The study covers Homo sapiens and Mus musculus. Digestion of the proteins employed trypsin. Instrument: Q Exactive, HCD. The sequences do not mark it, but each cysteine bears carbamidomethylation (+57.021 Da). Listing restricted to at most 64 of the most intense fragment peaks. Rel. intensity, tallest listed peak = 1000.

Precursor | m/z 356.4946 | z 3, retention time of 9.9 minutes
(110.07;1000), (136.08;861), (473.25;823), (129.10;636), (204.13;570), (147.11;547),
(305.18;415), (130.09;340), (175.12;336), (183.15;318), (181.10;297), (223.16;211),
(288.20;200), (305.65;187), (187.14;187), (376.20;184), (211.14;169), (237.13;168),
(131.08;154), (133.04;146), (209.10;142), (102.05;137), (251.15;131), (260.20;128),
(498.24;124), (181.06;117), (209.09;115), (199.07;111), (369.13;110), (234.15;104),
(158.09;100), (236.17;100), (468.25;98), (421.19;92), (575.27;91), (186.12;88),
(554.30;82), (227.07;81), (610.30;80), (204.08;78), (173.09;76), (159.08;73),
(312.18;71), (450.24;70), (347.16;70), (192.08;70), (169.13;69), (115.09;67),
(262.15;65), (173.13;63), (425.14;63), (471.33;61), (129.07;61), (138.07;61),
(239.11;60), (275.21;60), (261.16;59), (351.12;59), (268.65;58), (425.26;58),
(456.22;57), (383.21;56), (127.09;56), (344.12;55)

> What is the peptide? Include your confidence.
EPCAHPNSR
Reliability: 99%
Alternatives: -

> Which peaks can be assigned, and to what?
175.12 = y1, 262.15 = y2, 376.20 = y3, 473.25 = y4, 237.13 = y4 2+, 610.30 = y5, 305.65 = y5 2+, 421.19 = y7 2+, 158.09 = y1-NH3, 456.22 = y4-NH3, 209.09 = b2-H2O, 102.05 = a1, 110.07 = imm. H, 133.04 = imm. C(cam)

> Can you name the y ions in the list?
y1, y2, y3, y4, y5 and y7.

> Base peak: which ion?
The peak at m/z 110.07 is assigned to imm. H, which represents the immonium ion of histidine.

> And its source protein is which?
Phosphoenolpyruvate carboxykinase, cytosolic [GTP] (PCK1, P35558, Homo sapiens), residues 397 to 405; it is shared, with other genes numbering 3.

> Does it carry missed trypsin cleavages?
It has none.